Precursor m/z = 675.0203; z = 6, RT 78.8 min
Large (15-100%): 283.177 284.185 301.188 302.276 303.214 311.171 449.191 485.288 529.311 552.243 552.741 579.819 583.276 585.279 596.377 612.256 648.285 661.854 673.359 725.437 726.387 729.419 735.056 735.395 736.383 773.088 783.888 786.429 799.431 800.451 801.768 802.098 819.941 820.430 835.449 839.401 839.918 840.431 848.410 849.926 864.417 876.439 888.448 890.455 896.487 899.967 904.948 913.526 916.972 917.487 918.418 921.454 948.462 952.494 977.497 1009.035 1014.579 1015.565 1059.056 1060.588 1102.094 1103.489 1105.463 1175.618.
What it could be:
  SSNINGKLSYSNLYTSISVLAGHYASYGPKFPVPEKR: highly likely, 90%
Theoretical neutral mass: 4044.0745 Da | Share of listed intensity explained: 28% | Source protein: Photosystem II 11 kDa protein (PSB, D8LJ72) | Protein positions: 151-187 | Order taken from the database: S1-Y14, S16-I17, S18-V19, Y24-F31, P32-V33, P34-E35, K36-R37
What each peak is: y20+++ M+1 = 735.395 | y17++ = 952.494 | y6 = 725.437 | y22+++ M+1 = 802.098 | y4 = 529.311 | int(GPK) = 283.177 | y16++ = 916.972 | y18++ = 1009.035 | y23+++ = 835.449 | y20+++ = 735.056 | y20++ = 1102.094 | y2 = 303.214 | y22+++ = 801.768 | y15++ = 888.448 | y14++ = 819.941

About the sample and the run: Source organism: Ectocarpus siliculosus. The sample: strain: Ec32; material: histones from isolated nuclei; extract: acid-extracted histones, SDS-PAGE gel band, protease digest. For digestion, trypsin was used. Instrument used: Q Exactive HF-X. Fragmentation used: HCD.